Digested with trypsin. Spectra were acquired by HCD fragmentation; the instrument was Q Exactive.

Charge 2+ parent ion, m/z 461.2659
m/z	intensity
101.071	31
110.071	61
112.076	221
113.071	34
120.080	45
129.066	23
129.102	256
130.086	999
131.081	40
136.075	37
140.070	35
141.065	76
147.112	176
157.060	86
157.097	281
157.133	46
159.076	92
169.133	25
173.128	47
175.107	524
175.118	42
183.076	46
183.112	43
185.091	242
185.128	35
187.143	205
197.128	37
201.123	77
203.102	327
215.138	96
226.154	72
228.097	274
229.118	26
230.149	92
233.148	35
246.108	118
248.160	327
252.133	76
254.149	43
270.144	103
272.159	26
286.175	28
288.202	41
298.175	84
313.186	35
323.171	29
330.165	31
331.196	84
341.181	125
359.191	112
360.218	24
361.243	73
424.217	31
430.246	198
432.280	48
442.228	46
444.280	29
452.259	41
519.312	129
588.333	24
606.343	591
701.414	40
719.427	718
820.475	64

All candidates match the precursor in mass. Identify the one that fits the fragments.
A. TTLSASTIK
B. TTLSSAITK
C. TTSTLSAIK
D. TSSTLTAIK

Best fit: B
Matched ions (b and y): 8 for A, 10 for B, 5 for C and 3 for D.

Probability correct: 99%
Annotation: 147.112 (y1); 248.160 (y2); 361.243 (y3); 432.280 (y4); 519.312 (y5); 606.343 (y6); 719.427 (y7); 360.218 (y7++); 820.475 (y8); 203.102 (b2); 129.102 (y1-H2O); 130.086 (y1-NH3); 230.149 (y2-H2O); 588.333 (y6-H2O); 701.414 (y7-H2O); 185.091 (b2-H2O); 298.175 (b3-H2O); 175.107 (a2); 452.259 (prec-H2O++); 131.081 (int SA-CO); 141.065 (int SA-H2O); 157.133 (int AI-CO); 159.076 (int SA); 173.128 (int LS-CO); 183.112 (int LS-H2O); 185.128 (int AI); 187.143 (int TL-CO); 197.128 (int TL-H2O); 201.123 (int LS); 215.138 (int TL); 228.097 (int SSA-H2O); 246.108 (int SSA); 254.149 (int SAI-H2O); 272.159 (int SAI); 286.175 (int AIT); 359.191 (int LSSA)